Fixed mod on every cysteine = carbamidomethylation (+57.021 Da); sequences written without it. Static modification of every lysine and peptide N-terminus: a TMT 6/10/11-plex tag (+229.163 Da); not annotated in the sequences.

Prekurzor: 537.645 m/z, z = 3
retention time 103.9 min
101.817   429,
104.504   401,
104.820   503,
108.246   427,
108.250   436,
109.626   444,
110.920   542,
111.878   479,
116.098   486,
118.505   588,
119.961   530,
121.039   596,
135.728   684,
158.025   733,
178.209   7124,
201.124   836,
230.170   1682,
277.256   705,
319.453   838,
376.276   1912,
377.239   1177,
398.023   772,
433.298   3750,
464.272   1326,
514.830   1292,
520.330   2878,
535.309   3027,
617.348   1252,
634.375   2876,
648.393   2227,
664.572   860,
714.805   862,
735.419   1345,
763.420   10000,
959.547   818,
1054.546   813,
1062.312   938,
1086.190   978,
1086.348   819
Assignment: FSALDLTNSGK
Conf.: almost certain, 99%
Other possibilities: none
Modifications: only the fixed ones; Monoisotopic mass: 1609.9081 Da; Share of listed intensity explained: 59%; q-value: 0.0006; From protein: Vitellogenin domain-containing protein (APOB, A0ABI7X5H2); Residues: 1798-1808
Annotation: intact tag = 230.170, y1 = 376.276, b1 = 377.239, y2 = 433.298, b2 = 464.272, y3 = 520.330, b3 = 535.309, y4-NH3 = 617.348, y4 = 634.375, b4 = 648.393, y5 = 735.419, b5 = 763.420, b7-H2O = 959.547

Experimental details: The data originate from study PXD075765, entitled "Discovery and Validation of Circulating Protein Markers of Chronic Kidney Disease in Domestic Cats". Source organism: Felis catus. Proteolytic enzyme: trypsin. Spectrometer: Orbitrap Fusion Lumos.